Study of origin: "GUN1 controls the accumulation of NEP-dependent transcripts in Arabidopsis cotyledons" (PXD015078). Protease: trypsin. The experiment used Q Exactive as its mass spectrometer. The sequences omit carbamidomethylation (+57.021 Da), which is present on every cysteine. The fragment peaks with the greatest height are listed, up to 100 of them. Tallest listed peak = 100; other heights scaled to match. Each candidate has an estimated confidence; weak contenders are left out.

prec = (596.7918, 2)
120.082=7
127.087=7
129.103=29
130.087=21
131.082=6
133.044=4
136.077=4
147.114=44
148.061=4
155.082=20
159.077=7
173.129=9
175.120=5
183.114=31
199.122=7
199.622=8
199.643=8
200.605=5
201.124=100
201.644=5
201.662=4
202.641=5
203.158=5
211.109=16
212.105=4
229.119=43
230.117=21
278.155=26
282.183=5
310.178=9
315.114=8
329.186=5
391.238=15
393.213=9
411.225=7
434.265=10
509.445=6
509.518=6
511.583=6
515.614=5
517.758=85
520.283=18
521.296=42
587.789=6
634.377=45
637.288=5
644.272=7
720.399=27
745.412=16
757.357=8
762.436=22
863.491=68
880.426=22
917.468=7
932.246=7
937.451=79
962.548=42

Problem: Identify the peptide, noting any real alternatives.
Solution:
1. TGPGCSIELMK [99%]

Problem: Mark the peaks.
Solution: 129.103 is y1-18, 130.087 is y1-17, 131.082 is a2, 133.044 is imm C(cam), 147.114 is y1, 159.077 is b2, 212.105 is int(GPG), 278.155 is y2, 315.114 is int(PGC), 391.238 is y3, 517.758 is y9^2, 520.283 is y4, 587.789 is p-18^2, 644.272 is int(PGCSIE), 720.399 is y6, 880.426 is y7, 937.451 is y8

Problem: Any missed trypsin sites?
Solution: No.

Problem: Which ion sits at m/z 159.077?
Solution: The signal at m/z 159.077 corresponds to b2, namely the first 2 residues (TG), charge 1+.

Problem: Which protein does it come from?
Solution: Leucine aminopeptidase 1 (LAP1, P30184), residues 301 to 311; it is shared, with other genes numbering 2.

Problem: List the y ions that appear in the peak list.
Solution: y1, y2, y3, y4, y6, y7, y8 and y9.